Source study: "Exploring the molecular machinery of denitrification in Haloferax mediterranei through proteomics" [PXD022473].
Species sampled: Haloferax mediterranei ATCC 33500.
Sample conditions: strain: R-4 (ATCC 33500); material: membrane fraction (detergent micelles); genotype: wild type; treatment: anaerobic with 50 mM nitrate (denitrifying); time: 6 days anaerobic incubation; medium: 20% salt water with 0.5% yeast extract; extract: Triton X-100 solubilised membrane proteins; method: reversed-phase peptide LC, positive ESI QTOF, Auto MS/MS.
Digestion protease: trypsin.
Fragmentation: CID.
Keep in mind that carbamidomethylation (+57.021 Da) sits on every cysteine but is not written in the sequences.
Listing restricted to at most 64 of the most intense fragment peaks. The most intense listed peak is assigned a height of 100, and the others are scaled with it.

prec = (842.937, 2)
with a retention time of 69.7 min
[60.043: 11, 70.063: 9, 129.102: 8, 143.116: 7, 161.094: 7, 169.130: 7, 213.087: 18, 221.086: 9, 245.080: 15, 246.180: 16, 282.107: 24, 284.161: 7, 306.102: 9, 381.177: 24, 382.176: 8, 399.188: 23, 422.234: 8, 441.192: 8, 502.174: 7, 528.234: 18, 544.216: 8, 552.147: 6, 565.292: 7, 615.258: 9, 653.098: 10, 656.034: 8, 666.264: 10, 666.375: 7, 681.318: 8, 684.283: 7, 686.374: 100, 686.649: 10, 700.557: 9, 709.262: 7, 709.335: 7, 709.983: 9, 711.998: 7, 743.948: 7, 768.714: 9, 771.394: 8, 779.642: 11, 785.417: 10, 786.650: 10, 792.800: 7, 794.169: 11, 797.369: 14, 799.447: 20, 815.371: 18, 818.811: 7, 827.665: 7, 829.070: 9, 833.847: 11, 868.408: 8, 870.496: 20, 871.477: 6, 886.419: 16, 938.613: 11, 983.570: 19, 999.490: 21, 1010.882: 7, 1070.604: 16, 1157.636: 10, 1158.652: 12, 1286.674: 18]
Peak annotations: 686.374: y6; 282.107: b3-H2O; 381.177: b4-H2O; 399.188: b4; 999.490: b10; 870.496: y8; 799.447: y7; 983.570: y9; 815.371: b8; 1286.674: y12; 528.234: b5; 213.087: b2; 886.419: b9; 246.180: y2; 1070.604: y10; 797.369: b8-H2O; 60.043: Imm-S; 1157.636: y11; 785.417: y15++; 70.063: Imm-P; 615.258: b6; 868.408: b9-H2O; 129.102: y1-H2O; 684.283: b7-H2O; 284.161: int. PSV
Best match: DPSVESSIAIPVDEVK
Confidence: 0.99
Modifications: none
Formula: C73H121N17O28
Theoretical neutral mass: 1683.8567 Da
Matched intensity: 58%
Bonds covered: 10 of 15
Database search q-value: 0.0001
Protein: NAD(P)/FAD-dependent oxidoreductase (ndh, I3R533)
Residues: 52-67
Species: Haloferax mediterranei
Precursor neutral mass: 1683.859 Da
Stretches of unproven order: S3-V4, P11-E14, V15-K16